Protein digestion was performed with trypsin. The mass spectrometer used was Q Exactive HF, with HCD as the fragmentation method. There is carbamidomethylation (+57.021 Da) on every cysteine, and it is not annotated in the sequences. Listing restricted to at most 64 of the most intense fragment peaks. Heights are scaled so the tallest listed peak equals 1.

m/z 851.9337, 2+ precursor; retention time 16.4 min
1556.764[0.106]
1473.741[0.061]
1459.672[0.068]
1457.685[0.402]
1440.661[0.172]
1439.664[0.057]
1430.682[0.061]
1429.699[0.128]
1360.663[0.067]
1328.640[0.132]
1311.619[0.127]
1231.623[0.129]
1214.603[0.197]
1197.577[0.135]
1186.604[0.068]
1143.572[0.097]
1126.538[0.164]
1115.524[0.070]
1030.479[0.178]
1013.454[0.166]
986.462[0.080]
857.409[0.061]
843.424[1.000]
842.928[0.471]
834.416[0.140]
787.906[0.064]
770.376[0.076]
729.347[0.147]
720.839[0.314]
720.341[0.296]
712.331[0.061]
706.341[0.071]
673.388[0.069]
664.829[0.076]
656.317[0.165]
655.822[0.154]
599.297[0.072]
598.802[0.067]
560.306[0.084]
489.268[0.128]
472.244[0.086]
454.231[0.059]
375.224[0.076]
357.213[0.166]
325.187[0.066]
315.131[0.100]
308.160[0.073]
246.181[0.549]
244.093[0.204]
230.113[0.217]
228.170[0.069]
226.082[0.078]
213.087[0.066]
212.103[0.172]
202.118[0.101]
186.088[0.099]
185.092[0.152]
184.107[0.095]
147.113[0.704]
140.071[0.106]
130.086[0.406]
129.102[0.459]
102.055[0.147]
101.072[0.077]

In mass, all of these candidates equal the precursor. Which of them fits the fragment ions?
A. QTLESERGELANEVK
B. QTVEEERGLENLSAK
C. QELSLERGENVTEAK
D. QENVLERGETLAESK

Choice A (QTLESERGELANEVK). Matched ions (b and y): 20 for A, 5 for B, 3 for C and 4 for D.

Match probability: 0.99
Labelled peaks:
- 147.11: y1 +K
- 246.18: y2 +V
- 375.22: y3 +E
- 489.27: y4 +N
- 560.31: y5 +A
- 673.39: y6 +L
- 1231.62: y11
- 1360.66: y12 +E
- 1473.74: y13 +L
- 787.91: y14++ +T
- 230.11: b2 +QT
- 472.24: b4 +LE
- 1030.48: b9
- 1143.57: b10 +L
- 1214.60: b11 +A
- 1328.64: b12 +N
- 664.83: b12++
- 1457.69: b13 +E
- 729.35: b13++
- 1556.76: b14 +V
- 129.10: y1-H2O
- 130.09: y1-NH3
- 228.17: y2-H2O
- 357.21: y3-H2O
- 212.10: b2-H2O
- 213.09: b2-NH3
- 325.19: b3-H2O
- 454.23: b4-H2O
- 1013.45: b9-NH3
- 1126.54: b10-NH3
- 1197.58: b11-NH3
- 598.80: b11-H2O++
- 599.30: b11-NH3++
- 1311.62: b12-NH3
- 655.82: b12-H2O++
- 656.32: b12-NH3++
- 1439.66: b13-H2O
- 1440.66: b13-NH3
- 720.34: b13-H2O++
- 720.84: b13-NH3++
- 770.38: b14-NH3++
- 101.07: a1
- 202.12: a2
- 1186.60: a11
- 1429.70: a13
- 842.93: parent-H2O++
- 843.42: parent-NH3++
- 186.09: int. AN
- 226.08: int. NE-H2O
- 244.09: int. NE
- 315.13: int. ANE
- 102.06: Imm-E